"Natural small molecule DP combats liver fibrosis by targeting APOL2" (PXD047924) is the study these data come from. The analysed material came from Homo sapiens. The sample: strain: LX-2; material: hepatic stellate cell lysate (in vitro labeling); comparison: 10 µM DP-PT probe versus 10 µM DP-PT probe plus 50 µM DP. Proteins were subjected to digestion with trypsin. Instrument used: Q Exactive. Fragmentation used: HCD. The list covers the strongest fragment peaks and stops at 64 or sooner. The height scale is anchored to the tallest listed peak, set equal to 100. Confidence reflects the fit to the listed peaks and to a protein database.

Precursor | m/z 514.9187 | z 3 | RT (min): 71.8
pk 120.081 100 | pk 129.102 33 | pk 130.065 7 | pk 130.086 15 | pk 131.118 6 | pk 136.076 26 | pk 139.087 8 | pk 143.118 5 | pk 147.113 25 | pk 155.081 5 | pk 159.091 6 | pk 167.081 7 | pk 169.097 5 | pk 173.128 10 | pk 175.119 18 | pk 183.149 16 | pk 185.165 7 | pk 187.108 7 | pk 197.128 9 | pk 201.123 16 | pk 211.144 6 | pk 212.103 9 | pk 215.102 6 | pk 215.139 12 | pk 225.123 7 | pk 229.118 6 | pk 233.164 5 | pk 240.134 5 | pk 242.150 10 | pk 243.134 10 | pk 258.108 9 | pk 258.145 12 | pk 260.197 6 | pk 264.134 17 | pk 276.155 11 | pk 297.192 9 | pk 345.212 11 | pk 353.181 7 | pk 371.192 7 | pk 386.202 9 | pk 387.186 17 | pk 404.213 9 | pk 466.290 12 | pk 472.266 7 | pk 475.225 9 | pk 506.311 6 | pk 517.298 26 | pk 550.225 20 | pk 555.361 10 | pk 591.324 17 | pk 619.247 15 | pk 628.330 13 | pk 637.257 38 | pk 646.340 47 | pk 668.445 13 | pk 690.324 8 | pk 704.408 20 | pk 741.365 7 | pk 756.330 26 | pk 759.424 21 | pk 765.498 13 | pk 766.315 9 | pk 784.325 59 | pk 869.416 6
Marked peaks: 120.081 = immonium F, 784.325 = b(6), 646.340 = y(5), 637.257 = b(5), 129.102 = y(1)-H2O, 136.076 = immonium Y, 756.330 = a(6), 517.298 = y(4), 147.113 = y(1), 759.424 = y(6), 550.225 = b(4), 387.186 = y(3)-NH3, 619.247 = b(5)-H2O, 130.086 = y(1)-NH3, 628.330 = y(5)-H2O, 215.139 = int. IE-CO, 258.145 = y(2)-H2O, 276.155 = y(2), 242.150 = int. LQ, 243.134 = int. IE, 386.202 = y(3)-H2O, 766.315 = b(6)-H2O, 258.108 = int. QE, 404.213 = y(3), 353.181 = int. ELQ-H2O, 371.192 = int. ELQ, 225.123 = int. IE-H2O
Putative peptide: DRYDSFIELQEK (very high, 99%)
Modified residues: none
Chemical formula: C68H103N17O24
Monoisotopic mass: 1541.7362 Da
Precursor mass error: -1.2 ppm
Explained intensity: 64%
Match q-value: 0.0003
Organism: Homo sapiens